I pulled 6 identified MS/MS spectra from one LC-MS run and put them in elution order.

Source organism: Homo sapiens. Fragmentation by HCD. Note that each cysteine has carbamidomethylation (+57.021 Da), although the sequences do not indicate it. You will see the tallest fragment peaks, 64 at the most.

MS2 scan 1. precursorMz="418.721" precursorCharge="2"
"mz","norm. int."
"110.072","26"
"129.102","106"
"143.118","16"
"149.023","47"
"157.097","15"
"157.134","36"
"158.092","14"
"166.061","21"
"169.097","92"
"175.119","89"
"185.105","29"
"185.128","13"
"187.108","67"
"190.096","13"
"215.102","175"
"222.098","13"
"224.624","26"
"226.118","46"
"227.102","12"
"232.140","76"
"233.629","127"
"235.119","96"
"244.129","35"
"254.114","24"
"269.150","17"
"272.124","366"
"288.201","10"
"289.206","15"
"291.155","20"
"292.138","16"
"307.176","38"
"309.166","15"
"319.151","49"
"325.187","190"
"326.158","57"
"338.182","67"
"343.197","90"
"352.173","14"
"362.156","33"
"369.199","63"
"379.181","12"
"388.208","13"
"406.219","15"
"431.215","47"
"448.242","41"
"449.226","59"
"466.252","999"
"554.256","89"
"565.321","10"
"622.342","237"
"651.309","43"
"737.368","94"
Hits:
1) VDGVPHGR | confident
Theoretical neutral mass: 835.4300 Da
Matched intensity: 70%
Ions assigned: 110.072: immonium H, 129.102: internal GV-CO, 157.097: internal GV, 158.092: y1-NH3, 175.119: y1, 187.108: a2, 215.102: b2, 232.140: y2, 233.629: y4 2+, 235.119: internal PH, 244.129: a3, 254.114: b3-H2O, 272.124: b3, 292.138: internal PHG, 352.173: y3-NH3, 369.199: y3, 448.242: y4-H2O, 449.226: y4-NH3, 466.252: y4, 565.321: y5, 622.342: y6, 737.368: y7

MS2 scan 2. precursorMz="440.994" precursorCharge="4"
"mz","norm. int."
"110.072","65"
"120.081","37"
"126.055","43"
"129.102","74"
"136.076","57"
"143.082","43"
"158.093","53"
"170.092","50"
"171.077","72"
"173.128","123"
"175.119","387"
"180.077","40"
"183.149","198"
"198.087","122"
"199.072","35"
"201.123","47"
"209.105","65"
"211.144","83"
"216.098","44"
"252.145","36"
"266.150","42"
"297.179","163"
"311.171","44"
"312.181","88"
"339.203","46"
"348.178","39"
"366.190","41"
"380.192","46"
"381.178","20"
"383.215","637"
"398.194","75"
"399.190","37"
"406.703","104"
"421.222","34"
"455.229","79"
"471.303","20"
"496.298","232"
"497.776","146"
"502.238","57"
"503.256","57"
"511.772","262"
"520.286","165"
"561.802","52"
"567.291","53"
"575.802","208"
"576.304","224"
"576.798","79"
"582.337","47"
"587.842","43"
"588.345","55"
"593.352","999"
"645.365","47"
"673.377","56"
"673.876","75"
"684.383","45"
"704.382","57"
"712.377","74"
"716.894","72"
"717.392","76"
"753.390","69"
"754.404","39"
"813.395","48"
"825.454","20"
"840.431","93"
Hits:
1) QSLSGNSRPLQPLAHR | confident
Theoretical neutral mass: 1759.9442 Da
Matched intensity: 73%
Ions assigned: 110.072: immonium H, 158.093: y1-NH3, 173.128: internal SL-CO, 175.119: y1, 183.149: internal PL-CO, 198.087: b2-H2O, 199.072: b2-NH3, 201.123: internal SL, 209.105: internal AH, 211.144: internal PL, 216.098: b2, 297.179: y5 2+, 311.171: b3-H2O, 312.181: y2, 339.203: internal PLQ, 366.190: y3-NH3, 383.215: y3, 399.190: b4-NH3, 406.703: b8-H2O 2+, 455.229: b5-H2O, 496.298: y4, 511.772: b10-H2O 2+, 575.802: b11-H2O 2+, 576.304: b11-H2O 2+ 13C, 587.842: y10 2+, 588.345: y10 2+ 13C, 593.352: y5, 673.377: y12 2+, 673.876: y12 2+ 13C, 704.382: y6-NH3, 716.894: y13 2+, 717.392: y13 2+ 13C

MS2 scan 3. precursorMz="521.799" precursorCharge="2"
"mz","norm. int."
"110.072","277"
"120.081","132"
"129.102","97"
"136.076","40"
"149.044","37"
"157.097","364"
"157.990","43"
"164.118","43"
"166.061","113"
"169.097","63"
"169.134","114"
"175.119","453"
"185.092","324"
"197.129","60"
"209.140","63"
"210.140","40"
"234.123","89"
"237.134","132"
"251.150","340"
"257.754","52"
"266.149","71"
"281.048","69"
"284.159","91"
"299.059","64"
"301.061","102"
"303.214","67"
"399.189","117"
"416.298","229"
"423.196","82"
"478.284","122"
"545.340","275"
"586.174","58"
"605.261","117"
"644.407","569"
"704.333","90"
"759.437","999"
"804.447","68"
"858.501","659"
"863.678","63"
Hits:
1) SPVDVELKR | confident
Theoretical neutral mass: 1041.5819 Da
Matched intensity: 67%
Ions assigned: 157.097: a2, 169.134: internal PV-CO, 175.119: y1, 185.092: b2, 197.129: internal PV, 266.149: b3-H2O, 284.159: b3, 303.214: y2, 399.189: b4, 416.298: y3, 478.284: y8 2+, 545.340: y4, 644.407: y5, 759.437: y6, 858.501: y7

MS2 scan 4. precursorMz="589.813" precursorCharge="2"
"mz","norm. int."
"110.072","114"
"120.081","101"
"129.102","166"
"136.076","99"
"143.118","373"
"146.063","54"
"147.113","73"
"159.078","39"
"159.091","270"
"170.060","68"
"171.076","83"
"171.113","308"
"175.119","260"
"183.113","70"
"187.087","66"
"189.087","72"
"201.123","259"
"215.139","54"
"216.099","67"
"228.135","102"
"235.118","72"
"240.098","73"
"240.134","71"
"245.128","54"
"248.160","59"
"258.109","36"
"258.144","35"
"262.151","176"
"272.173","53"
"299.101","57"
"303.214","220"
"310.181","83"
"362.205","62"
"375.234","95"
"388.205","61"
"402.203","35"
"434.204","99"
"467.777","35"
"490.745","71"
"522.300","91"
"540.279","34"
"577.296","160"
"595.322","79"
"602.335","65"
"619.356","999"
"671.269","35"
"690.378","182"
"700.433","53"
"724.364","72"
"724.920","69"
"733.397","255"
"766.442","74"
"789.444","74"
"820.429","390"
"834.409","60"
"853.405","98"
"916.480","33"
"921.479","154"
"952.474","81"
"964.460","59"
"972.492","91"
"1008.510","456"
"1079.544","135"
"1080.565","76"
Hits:
1) VASTSNPFLSR | confident
Theoretical neutral mass: 1177.6091 Da
Matched intensity: 58%
Ions assigned: 120.081: immonium F, 143.118: a2, 159.078: internal AS, 171.076: internal ST-H2O, 171.113: b2, 175.119: y1, 183.113: internal LS-H2O, 189.087: internal ST, 201.123: internal LS, 240.134: b3-H2O, 245.128: internal PF, 258.144: b3, 262.151: y2, 310.181: y5 2+, 375.234: y3, 402.203: y7-NH3 2+, 522.300: y4, 540.279: y10 2+, 602.335: y5-NH3, 619.356: y5, 733.397: y6, 820.429: y7, 921.479: y8, 1008.510: y9, 1079.544: y10

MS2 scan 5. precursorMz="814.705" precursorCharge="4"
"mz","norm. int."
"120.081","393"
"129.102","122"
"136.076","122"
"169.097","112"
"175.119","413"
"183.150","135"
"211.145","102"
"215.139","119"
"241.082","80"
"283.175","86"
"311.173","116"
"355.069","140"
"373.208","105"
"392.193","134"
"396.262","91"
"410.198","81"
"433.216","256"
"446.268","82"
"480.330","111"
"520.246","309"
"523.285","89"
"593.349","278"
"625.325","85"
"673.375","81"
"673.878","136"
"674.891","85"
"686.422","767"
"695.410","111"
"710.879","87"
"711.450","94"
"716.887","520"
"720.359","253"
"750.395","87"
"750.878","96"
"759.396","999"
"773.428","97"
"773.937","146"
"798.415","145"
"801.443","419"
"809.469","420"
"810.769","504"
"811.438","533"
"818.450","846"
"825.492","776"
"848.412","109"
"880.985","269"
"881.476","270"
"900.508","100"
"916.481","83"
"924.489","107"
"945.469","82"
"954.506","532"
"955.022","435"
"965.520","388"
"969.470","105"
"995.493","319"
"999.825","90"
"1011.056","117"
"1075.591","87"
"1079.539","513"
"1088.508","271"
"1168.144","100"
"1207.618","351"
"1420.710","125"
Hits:
1) LRLLSQNPPSQIFQSLSGNSRPLQPLAHR picked at isotope +1 | fairly confident
Theoretical neutral mass: 3253.7796 Da
Matched intensity: 28%
Ions assigned: 120.081: immonium F, 175.119: y1, 523.285: internal PPSQI, 593.349: y5, 673.375: y12 2+, 673.878: y12 2+ 13C, 711.450: b6, 716.887: y13 2+, 773.428: y14 2+, 810.769: y22 3+, 825.492: b7, 880.985: y16 2+, 954.506: y17 2+, 1011.056: y18 2+

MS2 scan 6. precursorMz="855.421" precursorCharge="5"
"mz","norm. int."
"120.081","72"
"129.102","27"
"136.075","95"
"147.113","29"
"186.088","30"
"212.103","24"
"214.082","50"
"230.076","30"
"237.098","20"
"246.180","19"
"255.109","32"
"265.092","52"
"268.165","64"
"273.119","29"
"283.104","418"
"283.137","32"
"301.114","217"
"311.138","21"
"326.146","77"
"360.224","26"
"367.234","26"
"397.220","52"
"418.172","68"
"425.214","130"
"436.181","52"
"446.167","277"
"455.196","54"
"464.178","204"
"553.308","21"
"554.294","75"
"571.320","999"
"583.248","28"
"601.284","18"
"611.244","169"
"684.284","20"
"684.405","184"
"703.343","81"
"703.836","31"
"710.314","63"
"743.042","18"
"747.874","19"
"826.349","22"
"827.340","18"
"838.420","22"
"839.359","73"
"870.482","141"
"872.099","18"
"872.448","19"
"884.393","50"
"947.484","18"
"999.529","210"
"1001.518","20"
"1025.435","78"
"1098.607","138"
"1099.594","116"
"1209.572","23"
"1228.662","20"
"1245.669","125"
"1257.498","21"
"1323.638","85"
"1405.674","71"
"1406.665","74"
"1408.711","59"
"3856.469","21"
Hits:
1) (ac)-IFRGRMSMKEVDEQMLNVQNKNSSYFVEWIPNNVK | fairly confident
Theoretical neutral mass: 4272.0918 Da
Matched intensity: 47%
Ions assigned: 120.081: immonium F, 129.102: y1-H2O, 136.075: immonium Y, 147.113: y1, 212.103: internal PN, 246.180: y2, 311.138: internal YF, 326.146: internal PNN, 360.224: y3, 425.214: internal PNNV, 554.294: y5-NH3, 571.320: y5, 684.405: y6, 703.343: b17 3+, 870.482: y7, 872.448: b7-H2O, 999.529: y8, 1098.607: y9, 1245.669: y10, 1408.711: y11